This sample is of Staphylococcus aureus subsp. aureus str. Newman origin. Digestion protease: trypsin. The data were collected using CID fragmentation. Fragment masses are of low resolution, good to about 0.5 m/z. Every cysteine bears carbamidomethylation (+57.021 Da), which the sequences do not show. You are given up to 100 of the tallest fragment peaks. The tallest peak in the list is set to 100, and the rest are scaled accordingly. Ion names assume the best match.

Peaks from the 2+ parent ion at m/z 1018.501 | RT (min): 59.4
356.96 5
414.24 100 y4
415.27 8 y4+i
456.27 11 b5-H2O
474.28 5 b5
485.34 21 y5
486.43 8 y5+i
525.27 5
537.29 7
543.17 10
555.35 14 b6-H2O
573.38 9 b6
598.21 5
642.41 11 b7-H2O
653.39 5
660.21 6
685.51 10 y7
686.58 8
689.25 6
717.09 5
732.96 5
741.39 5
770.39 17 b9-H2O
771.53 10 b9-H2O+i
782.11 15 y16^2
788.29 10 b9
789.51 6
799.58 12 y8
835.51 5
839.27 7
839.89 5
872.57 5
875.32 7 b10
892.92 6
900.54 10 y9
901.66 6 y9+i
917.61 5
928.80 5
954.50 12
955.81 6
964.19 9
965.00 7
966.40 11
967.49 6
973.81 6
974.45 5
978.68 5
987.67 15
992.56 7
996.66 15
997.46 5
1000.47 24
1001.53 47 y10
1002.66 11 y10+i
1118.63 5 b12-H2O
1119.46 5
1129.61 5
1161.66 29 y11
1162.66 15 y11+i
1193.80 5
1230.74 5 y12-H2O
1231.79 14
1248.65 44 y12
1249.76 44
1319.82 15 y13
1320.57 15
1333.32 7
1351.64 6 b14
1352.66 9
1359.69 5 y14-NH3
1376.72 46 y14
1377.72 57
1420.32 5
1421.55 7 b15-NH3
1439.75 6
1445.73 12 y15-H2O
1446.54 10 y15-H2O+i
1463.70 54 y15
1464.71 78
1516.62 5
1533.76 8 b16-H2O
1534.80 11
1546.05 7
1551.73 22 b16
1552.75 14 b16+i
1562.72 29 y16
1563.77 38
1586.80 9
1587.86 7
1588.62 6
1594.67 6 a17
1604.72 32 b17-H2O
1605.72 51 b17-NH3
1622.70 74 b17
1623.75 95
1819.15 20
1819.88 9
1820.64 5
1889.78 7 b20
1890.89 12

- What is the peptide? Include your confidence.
  GSETVVSGASCTTNSLAPVAK
How sure: secure, 99%

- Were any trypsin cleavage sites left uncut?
  None.

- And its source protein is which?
  Glyceraldehyde-3-phosphate dehydrogenase (gapA, P0A038), residues 141 to 161 (shared; other genes: 11).